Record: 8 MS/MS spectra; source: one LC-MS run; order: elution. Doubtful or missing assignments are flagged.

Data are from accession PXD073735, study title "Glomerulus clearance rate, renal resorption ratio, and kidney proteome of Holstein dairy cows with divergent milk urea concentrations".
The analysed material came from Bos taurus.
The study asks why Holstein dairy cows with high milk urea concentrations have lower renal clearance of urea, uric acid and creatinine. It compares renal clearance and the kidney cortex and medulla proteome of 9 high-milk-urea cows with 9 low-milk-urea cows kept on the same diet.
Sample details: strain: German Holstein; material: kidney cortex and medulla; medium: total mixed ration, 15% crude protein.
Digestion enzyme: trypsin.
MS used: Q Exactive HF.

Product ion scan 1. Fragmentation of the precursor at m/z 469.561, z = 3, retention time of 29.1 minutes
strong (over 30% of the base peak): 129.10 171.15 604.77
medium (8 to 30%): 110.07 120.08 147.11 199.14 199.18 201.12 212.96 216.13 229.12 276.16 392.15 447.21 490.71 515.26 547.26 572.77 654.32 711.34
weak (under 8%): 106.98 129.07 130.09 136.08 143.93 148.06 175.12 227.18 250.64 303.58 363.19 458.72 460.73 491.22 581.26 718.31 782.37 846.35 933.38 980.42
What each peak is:
110.07 imm H
148.06 y1
171.15 a2
199.14 b2
276.16 y2
363.19 y3
392.15 int(DLM[Dioxidation])
458.72 y8-CH4SO 2+
490.71 y8 2+
491.22 int(VDLM[Dioxidation])
547.26 y9 2+
572.77 y10-CH4SO 2+
581.26 y5
604.77 y10 2+
654.32 y6-CH4SO
718.31 y6
980.42 y8
Hits: {"VVDLM[Dioxidation]VHM[Oxidation]ASKE": "85%", "none of these": "15%"}
Modifications: dioxidation on M5 and oxidation on M8
Calculated mass: 1405.6581 Da
Explained intensity: 51%

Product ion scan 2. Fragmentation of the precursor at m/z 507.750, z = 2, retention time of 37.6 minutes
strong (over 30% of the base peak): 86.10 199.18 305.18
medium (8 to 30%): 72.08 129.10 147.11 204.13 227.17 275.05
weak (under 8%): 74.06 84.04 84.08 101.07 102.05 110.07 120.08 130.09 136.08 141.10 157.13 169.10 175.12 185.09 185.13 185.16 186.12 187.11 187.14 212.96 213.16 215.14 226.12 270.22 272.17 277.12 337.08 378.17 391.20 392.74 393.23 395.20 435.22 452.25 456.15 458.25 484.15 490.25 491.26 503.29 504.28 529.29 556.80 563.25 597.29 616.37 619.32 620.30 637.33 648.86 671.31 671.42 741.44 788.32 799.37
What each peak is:
74.06 imm T
84.04 imm Q-NH3
84.08 imm K-NH3
86.10 imm L/I
101.07 imm Q
120.08 imm F
129.10 y1-H2O
130.09 y1-NH3
147.11 y1
186.12 y2-H2O
187.11 y2-NH3
199.18 a2
204.13 y2
227.17 b2
305.18 y3
337.08 int(C[Trioxidation]QG)
378.17 b3
435.22 y4-NH3
452.25 y4
484.15 int(C[Trioxidation]QGF)
491.26 y5-H2O
563.25 b5
619.32 y6-H2O
620.30 y6-NH3
637.33 y6
788.32 y7
Hits: {"IIC[Trioxidation]QGFTGK": "90%"}
Modifications: trioxidation on C3
Calculated mass: 1013.4852 Da
Explained intensity: 71%

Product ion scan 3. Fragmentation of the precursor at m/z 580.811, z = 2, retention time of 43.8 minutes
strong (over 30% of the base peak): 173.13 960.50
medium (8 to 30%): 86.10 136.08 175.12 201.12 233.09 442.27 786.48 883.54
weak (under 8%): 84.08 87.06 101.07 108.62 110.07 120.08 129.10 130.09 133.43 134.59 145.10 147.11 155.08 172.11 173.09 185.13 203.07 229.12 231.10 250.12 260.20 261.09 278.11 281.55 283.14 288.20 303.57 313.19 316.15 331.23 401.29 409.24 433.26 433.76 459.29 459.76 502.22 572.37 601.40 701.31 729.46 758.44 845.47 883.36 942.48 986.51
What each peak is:
84.08 imm K-NH3
86.10 imm L/I
101.07 imm Q
129.10 y1-H2O
130.09 y1-NH3
147.11 y1
173.13 a2
185.13 int(AL)
201.12 b2
203.07 int(DS)
229.12 int(ID)
260.20 y2
313.19 int(LQA)
316.15 b3
331.23 y3
442.27 y4-NH3
459.29 y4
572.37 y5
758.44 y7
845.47 y8
942.48 y9-H2O
960.50 y9
Hits: {"SIDSGELQALK": "99%"}
Modifications: none
Calculated mass: 1159.6085 Da
Explained intensity: 61%

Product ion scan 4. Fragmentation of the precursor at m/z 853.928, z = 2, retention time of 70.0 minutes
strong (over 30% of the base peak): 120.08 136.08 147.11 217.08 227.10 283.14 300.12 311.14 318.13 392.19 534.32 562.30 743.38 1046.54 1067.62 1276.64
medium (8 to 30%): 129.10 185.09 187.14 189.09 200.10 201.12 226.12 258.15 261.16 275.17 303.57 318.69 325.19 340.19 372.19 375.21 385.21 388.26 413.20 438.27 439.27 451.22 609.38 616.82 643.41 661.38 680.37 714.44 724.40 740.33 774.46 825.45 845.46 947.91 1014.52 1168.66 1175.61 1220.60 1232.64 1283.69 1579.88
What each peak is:
129.10 y1-H2O
147.11 y1
189.09 a2
217.08 b2
261.16 y2
300.12 b3-H2O
318.13 b3
392.19 y3
413.20 b4-H2O
562.30 y5
661.38 y6
774.46 y7
1046.54 y9
1175.61 y10
1276.64 y11
Hits: {"SETITEE[Methyl]ELVGLMNK": "45%", "SETITEEE[Methyl]LVGLMNK": "45%", "none of these": "10%"}
Positional isomers that this scan does not fully resolve.

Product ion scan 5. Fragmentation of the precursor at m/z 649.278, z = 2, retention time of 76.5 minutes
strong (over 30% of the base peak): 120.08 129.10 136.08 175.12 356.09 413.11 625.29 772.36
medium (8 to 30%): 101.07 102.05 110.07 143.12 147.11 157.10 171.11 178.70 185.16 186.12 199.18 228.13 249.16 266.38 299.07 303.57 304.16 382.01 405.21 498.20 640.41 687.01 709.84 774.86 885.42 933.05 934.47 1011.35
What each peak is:
102.05 imm E
120.08 imm F
136.08 imm Y
143.12 int(GL-CO)
171.11 int(GL)
175.12 y1
228.13 int(GGL)
299.07 b2
304.16 y2
356.09 b3
405.21 y3
413.11 b4
625.29 y5
772.36 y6
Hits: {"C[Trioxidation]FGGLFGYTER": "85%", "none of these": "15%"}
Modifications: trioxidation on C1
Calculated mass: 1296.5445 Da
Explained intensity: 66%

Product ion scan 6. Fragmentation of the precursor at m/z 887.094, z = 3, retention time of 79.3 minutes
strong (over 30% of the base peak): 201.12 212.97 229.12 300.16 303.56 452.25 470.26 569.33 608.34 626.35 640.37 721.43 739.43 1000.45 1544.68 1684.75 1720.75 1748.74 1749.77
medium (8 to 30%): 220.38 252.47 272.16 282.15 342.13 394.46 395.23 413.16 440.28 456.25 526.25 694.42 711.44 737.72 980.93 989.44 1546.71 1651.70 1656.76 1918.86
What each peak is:
201.12 a2
229.12 b2
272.16 y3
282.15 b3-H2O
300.16 b3
342.13 int(PED)
395.23 b4-H2O
413.16 int(PEDA)
452.25 b5-H2O
470.26 b5
526.25 int(PEDAI)
569.33 b6
608.34 b7-H2O
626.35 b7
711.44 a8
721.43 b8-H2O
739.43 b8
1000.45 y9
Hits: {"EVALGVGIPEDAIFTM[Oxidation]PDRGEC[Propionamide]VPG": "90%"}
Modifications: oxidation on M16 and propionamide on C22
Calculated mass: 2658.2669 Da
Explained intensity: 50%

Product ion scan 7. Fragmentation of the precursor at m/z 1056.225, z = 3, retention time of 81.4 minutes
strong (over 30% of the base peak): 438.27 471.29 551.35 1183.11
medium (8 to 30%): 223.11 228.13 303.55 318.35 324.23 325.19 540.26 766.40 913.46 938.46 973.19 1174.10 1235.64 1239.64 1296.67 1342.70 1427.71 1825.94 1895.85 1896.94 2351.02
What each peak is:
223.11 a2
228.13 int(LN)
324.23 int(PIL)
325.19 int(NIP)
438.27 int(PILN)
471.29 y4
540.26 int(PEELA)
551.35 int(PILNI)
938.46 y9
1174.10 y22-H2O 2+
1183.11 y22 2+
1239.64 y23 2+
1296.67 y24 2+
1342.70 y12
1825.94 y17
1896.94 y18
Hits: {"SYPILNIPEELAPVATDKYLGGTHDPVQK via the M+1 peak": "90%"}
Modifications: none
Calculated mass: 3164.6394 Da
Explained intensity: 75%

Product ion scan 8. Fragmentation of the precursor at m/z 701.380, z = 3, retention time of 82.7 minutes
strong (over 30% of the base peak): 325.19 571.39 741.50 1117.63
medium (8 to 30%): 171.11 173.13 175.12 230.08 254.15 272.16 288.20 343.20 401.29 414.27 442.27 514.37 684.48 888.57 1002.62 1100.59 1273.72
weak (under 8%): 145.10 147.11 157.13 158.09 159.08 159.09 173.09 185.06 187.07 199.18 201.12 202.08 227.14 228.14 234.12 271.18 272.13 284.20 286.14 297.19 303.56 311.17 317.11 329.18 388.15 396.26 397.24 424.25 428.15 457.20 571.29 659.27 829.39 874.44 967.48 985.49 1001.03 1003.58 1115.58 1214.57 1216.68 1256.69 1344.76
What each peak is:
145.10 int(TA-CO)
158.09 y1-NH3
171.11 b2
173.09 int(TA)
175.12 y1
202.08 int(N[Deamidated]N-CO)
228.14 int(AGV)
230.08 int(N[Deamidated]N)
254.15 b3-H2O
271.18 y2-NH3
272.16 b3
284.20 int(LGL)
288.20 y2
317.11 int(SN[Deamidated]N)
325.19 b4-H2O
343.20 b4
388.15 int(SN[Deamidated]NA)
401.29 y3
414.27 a5
424.25 b5-H2O
442.27 b5
514.37 y4
571.39 y5
684.48 y6
741.50 y7
888.57 y8
967.48 b11-H2O
985.49 b11
1117.63 y10
1214.57 b13
1256.69 y12-NH3
1273.72 y12
1344.76 y13
Hits: {"GLTAVSN[Deamidated]NAGVDNFGLGLLLR": "55%", "GLTAVSNN[Deamidated]AGVDNFGLGLLLR": "40%"}
Positional isomers that this scan does not fully resolve.